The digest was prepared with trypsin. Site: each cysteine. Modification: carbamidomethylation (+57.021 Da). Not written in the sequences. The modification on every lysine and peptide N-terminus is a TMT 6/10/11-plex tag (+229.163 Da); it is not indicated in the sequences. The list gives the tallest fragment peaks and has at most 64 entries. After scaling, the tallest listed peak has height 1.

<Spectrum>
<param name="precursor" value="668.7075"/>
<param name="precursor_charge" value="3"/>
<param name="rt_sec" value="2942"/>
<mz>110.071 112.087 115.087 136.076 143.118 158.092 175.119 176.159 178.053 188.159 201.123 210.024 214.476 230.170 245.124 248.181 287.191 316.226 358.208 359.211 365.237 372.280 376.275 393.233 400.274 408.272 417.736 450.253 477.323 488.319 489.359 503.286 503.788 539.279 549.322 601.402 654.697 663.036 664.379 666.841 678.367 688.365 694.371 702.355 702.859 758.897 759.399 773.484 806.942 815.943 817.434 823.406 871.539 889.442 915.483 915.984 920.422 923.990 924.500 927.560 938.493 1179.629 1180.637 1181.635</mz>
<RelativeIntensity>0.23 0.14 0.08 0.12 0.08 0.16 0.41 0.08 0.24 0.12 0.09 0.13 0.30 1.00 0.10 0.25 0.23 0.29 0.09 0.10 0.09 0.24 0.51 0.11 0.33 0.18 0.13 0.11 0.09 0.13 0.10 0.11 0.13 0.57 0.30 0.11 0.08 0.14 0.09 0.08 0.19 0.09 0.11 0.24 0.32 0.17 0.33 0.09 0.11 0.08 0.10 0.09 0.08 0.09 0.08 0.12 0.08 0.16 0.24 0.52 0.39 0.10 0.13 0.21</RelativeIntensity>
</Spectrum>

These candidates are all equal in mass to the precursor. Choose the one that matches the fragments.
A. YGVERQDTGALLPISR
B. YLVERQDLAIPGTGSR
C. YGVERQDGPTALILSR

C, YGVERQDGPTALILSR. Ion matches (b and y): 9 for A, 3 for B and 14 for C.

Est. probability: 99%
Peaks accounted for: 230.17 whole tag, 539.28 b7++, 927.56 y9, 175.12 y1, 702.86 b11++ 13C, 549.32 b3, 702.36 b11++, 678.37 b4, 758.90 b12++, 158.09 y1-NH3, 112.09 Imm-R-NH3, 663.04 precursor-NH3+++, 488.32 y4, 417.74 b5++, 136.08 Imm-Y, 450.25 b2, 601.40 y5, 393.23 b1, 245.12 y2-NH3, 817.43 b5-NH3, 358.21 y3-NH3, 365.24 a1, 773.48 y7, 666.84 b10++